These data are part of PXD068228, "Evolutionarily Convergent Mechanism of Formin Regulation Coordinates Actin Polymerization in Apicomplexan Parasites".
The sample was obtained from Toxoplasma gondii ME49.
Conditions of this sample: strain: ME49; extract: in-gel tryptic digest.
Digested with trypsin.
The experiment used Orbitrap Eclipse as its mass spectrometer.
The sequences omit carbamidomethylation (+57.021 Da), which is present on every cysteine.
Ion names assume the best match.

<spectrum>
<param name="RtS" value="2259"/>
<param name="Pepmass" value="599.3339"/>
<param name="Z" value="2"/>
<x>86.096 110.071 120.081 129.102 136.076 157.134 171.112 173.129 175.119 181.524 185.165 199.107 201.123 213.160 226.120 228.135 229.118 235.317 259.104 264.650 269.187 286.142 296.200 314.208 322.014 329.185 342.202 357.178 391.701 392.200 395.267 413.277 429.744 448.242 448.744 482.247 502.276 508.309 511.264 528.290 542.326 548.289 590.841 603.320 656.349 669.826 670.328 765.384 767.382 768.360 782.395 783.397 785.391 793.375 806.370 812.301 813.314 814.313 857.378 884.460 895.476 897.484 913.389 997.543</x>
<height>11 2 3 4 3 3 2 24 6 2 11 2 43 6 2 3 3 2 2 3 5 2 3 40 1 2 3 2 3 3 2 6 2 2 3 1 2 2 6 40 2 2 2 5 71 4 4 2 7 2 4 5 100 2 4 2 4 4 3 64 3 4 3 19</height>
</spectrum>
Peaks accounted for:
175.12  y1
528.29  y4
656.35  y6
785.39  y7
884.46  y8
997.54  y9
201.12  b2
314.21  b3
413.28  b4
511.26  y4-NH3
767.38  y7-H2O
768.36  y7-NH3
296.20  b3-H2O
395.27  b4-H2O
173.13  a2
185.17  int(LV-CO)
213.16  int(LV)
226.12  int(PQ)
229.12  int(VE)
286.14  int(VEG)
342.20  int(LVE)
357.18  int(VEGA)
86.10  imm(L/I)
Top hit: SLLVEGAPQQR
Assignment confidence: near certain
Modifications: none
Precursor error: +1.6 ppm
Explained intensity: 80%
Cleavages seen: 6 of 10
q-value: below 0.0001
Protein: Rhoptry kinase family protein ROP25 (ROP25, S8GEC6)
Protein positions: 542-552
Protein's organism: Toxoplasma gondii
Residues the ladder does not order: S1-L2, G6-A7, P8-Q10